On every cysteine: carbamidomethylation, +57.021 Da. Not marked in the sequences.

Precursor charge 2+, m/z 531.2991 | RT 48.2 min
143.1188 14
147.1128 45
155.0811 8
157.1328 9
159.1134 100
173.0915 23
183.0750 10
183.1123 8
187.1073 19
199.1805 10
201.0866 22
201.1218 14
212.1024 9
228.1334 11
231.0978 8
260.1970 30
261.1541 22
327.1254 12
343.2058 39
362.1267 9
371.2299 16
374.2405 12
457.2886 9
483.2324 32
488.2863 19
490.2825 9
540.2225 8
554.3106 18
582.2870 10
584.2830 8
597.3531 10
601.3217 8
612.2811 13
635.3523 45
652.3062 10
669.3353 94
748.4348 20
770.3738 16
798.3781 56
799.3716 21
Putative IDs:
1. EALLFNLGGK - probable
Modifications: none | Elemental formula: C49H80N12O14 | Calculated monoisotopic mass: 1060.5917 Da | Precursor error: -7.6 ppm | Share of listed intensity explained: 29% | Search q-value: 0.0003 | Source protein: Transmembrane ascorbate-dependent reductase CYB561 (CYB561, P49447) | Observed mass: 1060.584 Da | Residues the ladder does not order: E1-A2
What each peak is:
143.1188 14 ?
147.1128 45 y1
155.0811 8 ?
157.1328 9 ?
159.1134 100 ?
173.0915 23 a2
183.0750 10 b2-H2O
183.1123 8 ?
187.1073 19 y2-NH3
199.1805 10 ?
201.0866 22 b2
201.1218 14 ?
212.1024 9 ?
228.1334 11 internal LGG
231.0978 8 ?
260.1970 30 ?
261.1541 22 y3
327.1254 12 ?
343.2058 39 ?
362.1267 9 ?
371.2299 16 ?
374.2405 12 y4
457.2886 9 ?
483.2324 32 ?
488.2863 19 y5
490.2825 9 ?
540.2225 8 ?
554.3106 18 ?
582.2870 10 ?
584.2830 8 ?
597.3531 10 ?
601.3217 8 ?
612.2811 13 ?
635.3523 45 y6
652.3062 10 ?
669.3353 94 ?
748.4348 20 y7
770.3738 16 ?
798.3781 56 ?
799.3716 21 ?

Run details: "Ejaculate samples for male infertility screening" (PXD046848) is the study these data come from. The sample was sourced from Homo sapiens. Protease used: trypsin. Tandem mass spectra were obtained on Q Exactive HF.